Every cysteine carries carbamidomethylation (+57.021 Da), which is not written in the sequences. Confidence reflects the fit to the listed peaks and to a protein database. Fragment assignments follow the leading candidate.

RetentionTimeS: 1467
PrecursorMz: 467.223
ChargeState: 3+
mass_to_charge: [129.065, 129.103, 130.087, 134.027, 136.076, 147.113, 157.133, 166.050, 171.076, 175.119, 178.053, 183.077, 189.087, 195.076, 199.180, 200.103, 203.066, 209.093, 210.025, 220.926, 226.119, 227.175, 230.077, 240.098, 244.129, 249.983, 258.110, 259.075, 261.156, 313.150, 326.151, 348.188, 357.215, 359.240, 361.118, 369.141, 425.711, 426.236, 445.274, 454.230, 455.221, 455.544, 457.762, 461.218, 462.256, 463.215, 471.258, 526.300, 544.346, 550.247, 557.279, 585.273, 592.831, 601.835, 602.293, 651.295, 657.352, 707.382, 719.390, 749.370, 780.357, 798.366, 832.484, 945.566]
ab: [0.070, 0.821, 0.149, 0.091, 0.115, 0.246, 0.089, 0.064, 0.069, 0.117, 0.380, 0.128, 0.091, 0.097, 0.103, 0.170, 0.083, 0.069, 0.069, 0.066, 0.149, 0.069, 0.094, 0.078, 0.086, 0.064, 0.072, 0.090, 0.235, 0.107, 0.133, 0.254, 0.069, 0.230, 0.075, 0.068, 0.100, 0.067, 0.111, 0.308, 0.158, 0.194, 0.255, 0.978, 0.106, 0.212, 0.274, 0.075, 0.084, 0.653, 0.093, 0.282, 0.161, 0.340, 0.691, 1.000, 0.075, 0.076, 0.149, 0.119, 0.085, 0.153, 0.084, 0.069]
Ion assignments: 147.113 y(1) +K, 261.156 y(2) +N, 348.188 y(3) +S, 463.215 y(4) +D, 550.247 y(5) +S, 651.295 y(6) +T, 326.151 y(6)^2, 798.366 y(7) +F, 357.215 b(3) +KLD, 471.258 b(4) +N, 602.293 b(5) +M, 749.370 b(6) +F, 425.711 b(7)^2 +T, 129.103 y(1)-H2O, 130.087 y(1)-NH3, 244.129 y(2)-NH3, 780.357 y(7)-H2O, 454.230 b(4)-NH3, 585.273 b(5)-NH3, 461.218 parent-H2O^3, 171.076 int. TS-H2O, 189.087 int. TS, 203.066 int. SD, 230.077 int. DN, 361.118 int. DNM
Call: KLDNMFTSDSNK (very strong, 99%)
PTMs: none
Molecular formula: C58H94N16O22S
Intensity explained: 61%
Backbone bonds with an ion: 9 of 11
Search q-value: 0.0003
Protein: Nuclear pore complex protein DDB_G0274915 (DDB_G0274915, Q555D2)
Location: 612-623
Organism: Dictyostelium discoideum
Observed mass: 1398.647 Da

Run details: Source species: Dictyostelium discoideum. Anti-FOS antibody bead immunoprecipitation from CHAPS lysate, elution with methylfucoside in urea, reduction, alkylation, LysC/trypsin digestion, C18 cleanup; nanoLC 75 min gradient, Q Exactive Plus, stepped HCD, top 20. Sample conditions: strain: AX3; genotype: wild type; treatment: immunoprecipitation with anti-O-Ser-fucose antibody; extract: anti-FOS immunoprecipitate. Digestion: trypsin. Setup: Q Exactive Plus, HCD.